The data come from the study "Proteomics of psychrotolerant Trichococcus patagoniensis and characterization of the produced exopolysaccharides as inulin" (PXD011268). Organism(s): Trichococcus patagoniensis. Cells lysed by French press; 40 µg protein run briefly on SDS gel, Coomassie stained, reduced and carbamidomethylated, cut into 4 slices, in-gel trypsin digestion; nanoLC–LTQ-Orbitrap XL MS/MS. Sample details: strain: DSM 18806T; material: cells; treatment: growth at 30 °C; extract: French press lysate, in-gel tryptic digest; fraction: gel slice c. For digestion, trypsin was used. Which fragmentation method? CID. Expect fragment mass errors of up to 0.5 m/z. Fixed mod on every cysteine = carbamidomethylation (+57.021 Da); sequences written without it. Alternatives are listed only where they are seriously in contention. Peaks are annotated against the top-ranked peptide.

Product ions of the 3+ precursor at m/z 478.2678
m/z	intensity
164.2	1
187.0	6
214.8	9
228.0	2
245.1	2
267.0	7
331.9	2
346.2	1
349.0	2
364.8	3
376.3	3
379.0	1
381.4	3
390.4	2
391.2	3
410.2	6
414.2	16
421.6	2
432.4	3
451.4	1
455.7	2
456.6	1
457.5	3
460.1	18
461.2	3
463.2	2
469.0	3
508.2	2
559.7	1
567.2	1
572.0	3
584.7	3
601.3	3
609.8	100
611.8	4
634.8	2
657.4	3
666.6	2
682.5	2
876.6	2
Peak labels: [(187.0, "a2"), (214.8, "b2"), (376.3, "y3"), (609.8, "y10^2"), (657.4, "y11-H2O^2")]
Peptide matches: {"TITKLEEELQTK": "high, 95%"}
PTMs: none; Monoisotopic mass: 1431.7821 Da; Mass error: -0.4 ppm; Cleavages seen: 2 of 11; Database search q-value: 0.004; Source protein: LysR family transcriptional regulator (C8U37_12821, A0A2T5I9I6); Location: 37-48; Organism: Trichococcus patagoniensis